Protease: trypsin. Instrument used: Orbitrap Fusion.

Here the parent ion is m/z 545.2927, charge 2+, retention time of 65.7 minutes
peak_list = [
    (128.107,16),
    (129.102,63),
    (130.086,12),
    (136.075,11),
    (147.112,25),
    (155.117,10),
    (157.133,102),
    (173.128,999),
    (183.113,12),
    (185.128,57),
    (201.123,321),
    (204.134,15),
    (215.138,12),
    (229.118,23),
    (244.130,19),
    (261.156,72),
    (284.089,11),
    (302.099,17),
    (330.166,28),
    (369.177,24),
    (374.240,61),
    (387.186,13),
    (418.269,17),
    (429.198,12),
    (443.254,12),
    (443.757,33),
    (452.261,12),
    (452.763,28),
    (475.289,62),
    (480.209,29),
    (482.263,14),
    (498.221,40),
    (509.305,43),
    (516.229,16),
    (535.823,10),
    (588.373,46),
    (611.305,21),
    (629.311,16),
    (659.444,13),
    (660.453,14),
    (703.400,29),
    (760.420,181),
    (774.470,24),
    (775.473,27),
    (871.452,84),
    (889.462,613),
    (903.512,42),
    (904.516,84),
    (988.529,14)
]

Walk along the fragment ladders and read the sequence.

The precursor ion (m/z 545.2927, charge 2+) has a neutral mass of 1088.571 Da.

y-ion ladder, read starting at the C-terminus, from H2O plus a proton (19.018):
y1 147.112: +128.094 = K
y2 261.156: +114.044 = N
y3 374.240: +113.084 = L/I
y4 475.289: +101.049 = T
y5 588.373: +113.084 = L/I
y6 703.400: +115.027 = D
y7 760.420: +57.020 = G
y8 889.462: +129.042 = E
y9 988.529: +99.067 = V
Gap between the last y ion and the whole peptide (MH+): 101.05 = T

Stepping through the b ions from the N-terminus, beginning from a proton (1.007):
b2 201.123: +200.116 = possibly L/I + S, or T + V (order not shown)
b3 330.166: +129.043 = E
b4 387.186: +57.020 = G

We match the spectrum to TVEGDLTLNK, calculated mass 1088.571 Da. The steps do not tell L from I, so the letters chosen there are not shown by the ladders.

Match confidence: 0.99
Marked peaks: a2 173.128 | y8 889.462 | b2 201.123 | y7 760.420 | y8-H2O 871.452 | y2 261.156 | y1-H2O 129.102 | y4 475.289 | y3 374.240 | y5 588.373 | y6 703.400 | b3 330.166 | y1 147.112 | b4-H2O 369.177 | int VE 229.118 | y2-NH3 244.130 | int EGD 302.099 | y9 988.529 | b4 387.186 | b2-H2O 183.113 | int LT 215.138 | int DLTL 443.254 | y1-NH3 130.086 | int EGD-H2O 284.089
Further peaks fit a co-eluting peptide: ALEDLKTLGK [z=2] - b2 185.128 | y2 204.134 | y4 418.269 | b4 429.198 | y6 659.444 | y7 774.470 | y8 903.512